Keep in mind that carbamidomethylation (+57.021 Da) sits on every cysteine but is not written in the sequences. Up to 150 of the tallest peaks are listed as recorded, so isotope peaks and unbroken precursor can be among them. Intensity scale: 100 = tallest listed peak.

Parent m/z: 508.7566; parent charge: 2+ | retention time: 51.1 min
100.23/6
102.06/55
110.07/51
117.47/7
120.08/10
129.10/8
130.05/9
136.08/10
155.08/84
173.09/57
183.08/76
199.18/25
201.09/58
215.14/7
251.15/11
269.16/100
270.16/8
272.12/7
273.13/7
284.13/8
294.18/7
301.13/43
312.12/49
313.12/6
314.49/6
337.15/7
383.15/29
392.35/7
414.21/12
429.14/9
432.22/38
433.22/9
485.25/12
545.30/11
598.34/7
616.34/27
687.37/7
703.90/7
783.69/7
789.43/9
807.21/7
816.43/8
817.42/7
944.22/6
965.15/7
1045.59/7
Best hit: EAEAAIYHL
P(correct): 99%
Mods: none
Calculated mass: 1015.4975 Da
Mass error: +1.2 ppm
Matched intensity: 72%
Source protein: Pyruvate kinase PKM (PKM, P14618)
Species: Homo sapiens
Measured neutral mass: 1015.499 Da
Fragment annotation: y2 at 269.16; b2-H2O at 183.08; b2 at 201.09; a2 at 173.09; a1 at 102.06; Imm-H at 110.07; b3-H2O at 312.12; internal-YH at 301.13; y3 at 432.22; b4-H2O at 383.15; y5 at 616.34; internal-AIYH at 485.25; y3-H2O at 414.21; y4 at 545.30; y2-H2O at 251.15; Imm-Y at 136.08; y3 M+1 at 433.22; y7 at 816.43; y2 M+1 at 270.16; internal-YH-CO at 273.13; y7 M+1 at 817.42; internal-AEA at 272.12; b3-H2O M+1 at 313.12

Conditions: Sample source (organism): Homo sapiens. Recorded for this sample: material: bone marrow mesenchymal stem cells; medium: adipogenic medium; treatment: TRAF4 co-immunoprecipitation; extract: TRAF4 pull-down, SDS-PAGE gel bands. Proteins were cut into peptides with trypsin. Instrument used: Q Exactive.